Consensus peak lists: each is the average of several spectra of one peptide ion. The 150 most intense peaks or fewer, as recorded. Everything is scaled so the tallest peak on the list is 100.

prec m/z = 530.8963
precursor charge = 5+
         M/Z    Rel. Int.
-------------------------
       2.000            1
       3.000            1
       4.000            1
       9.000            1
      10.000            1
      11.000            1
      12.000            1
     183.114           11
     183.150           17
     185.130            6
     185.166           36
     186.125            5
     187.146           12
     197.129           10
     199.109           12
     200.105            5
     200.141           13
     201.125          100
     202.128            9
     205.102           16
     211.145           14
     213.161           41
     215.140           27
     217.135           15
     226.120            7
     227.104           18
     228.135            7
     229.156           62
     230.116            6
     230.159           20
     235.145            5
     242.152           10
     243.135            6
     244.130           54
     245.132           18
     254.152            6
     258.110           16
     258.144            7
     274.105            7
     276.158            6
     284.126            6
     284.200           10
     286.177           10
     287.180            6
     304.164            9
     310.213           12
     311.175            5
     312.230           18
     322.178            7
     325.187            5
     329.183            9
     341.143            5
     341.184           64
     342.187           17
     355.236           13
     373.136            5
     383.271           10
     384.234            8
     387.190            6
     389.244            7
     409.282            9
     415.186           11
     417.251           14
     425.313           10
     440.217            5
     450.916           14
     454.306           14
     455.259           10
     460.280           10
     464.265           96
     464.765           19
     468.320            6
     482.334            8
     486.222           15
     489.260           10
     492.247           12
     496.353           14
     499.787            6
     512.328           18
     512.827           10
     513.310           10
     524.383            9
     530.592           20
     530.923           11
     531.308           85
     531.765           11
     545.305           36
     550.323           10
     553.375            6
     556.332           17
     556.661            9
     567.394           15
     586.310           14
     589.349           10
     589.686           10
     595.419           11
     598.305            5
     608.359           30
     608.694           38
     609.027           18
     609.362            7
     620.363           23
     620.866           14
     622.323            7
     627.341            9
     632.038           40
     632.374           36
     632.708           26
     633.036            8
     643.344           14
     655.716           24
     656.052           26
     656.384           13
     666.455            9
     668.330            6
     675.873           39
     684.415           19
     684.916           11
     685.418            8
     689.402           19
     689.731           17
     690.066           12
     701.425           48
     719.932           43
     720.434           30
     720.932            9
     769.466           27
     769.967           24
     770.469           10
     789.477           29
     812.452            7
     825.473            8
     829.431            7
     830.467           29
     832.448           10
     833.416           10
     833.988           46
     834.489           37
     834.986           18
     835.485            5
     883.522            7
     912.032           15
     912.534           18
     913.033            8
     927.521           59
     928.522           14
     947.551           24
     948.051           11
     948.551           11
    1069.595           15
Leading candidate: DIADAVTAAGVEVAKSEVRLPNGVLR (99%)
Formula: C114H196N34O38 | Monoisotopic mass: 2649.4450 Da | Cleavages seen: 13 of 25 | Protein's organism: Escherichia coli | Order taken from the database: D1-D4, S16-E17, V18-R26
Assignments: y9++ at 512.328, y11++ +SE at 620.363, y12++ +K at 684.415, y13++ +A at 719.932, y14++ +V at 769.466, y14+++ at 513.310, y15++ +E at 833.988, y15+++ at 556.332, y16++ +V at 883.522, y16+++ at 589.349, y17++ +G at 912.032, y17+++ at 608.359, y18++ +A at 947.551, y18+++ at 632.038, y19+++ +A at 655.716, y20+++ +T at 689.402, b4+ at 415.186, b5+ +A at 486.222, y15-NH3++ at 825.473, b7-H2O+ at 668.330, a2+ at 201.125, a4+ at 387.190, int(AAG) at 200.105, int(TAA-H2O) at 226.120, int(AGV) at 228.135, int(TAA) at 244.130, int(ADA) at 258.110, int(LPN) at 325.187, a2+ M+1 at 202.128, int(TAA) M+1 at 245.132, y9++ M+1 at 512.827, y15+++ M+1 at 556.661, y16+++ M+1 at 589.686, y17+++ M+1 at 608.694, y17+++ M+2 at 609.027, y17+++ M+3 at 609.362, y11++ M+1 at 620.866, y18+++ M+1 at 632.374, y18+++ M+2 at 632.708, y18+++ M+3 at 633.036, y19+++ M+1 at 656.052, y19+++ M+2 at 656.384, y12++ M+1 at 684.916, y12++ M+2 at 685.418, y20+++ M+1 at 689.731, y20+++ M+2 at 690.066, y13++ M+1 at 720.434, y13++ M+2 at 720.932, y14++ M+1 at 769.967, y14++ M+2 at 770.469, y15++ M+1 at 834.489, y15++ M+2 at 834.986, y15++ M+3 at 835.485, y17++ M+1 at 912.534, y17++ M+2 at 913.033, y18++ M+1 at 948.051, y18++ M+2 at 948.551

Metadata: The specimen is from Escherichia coli. Fragmentation type: HCD.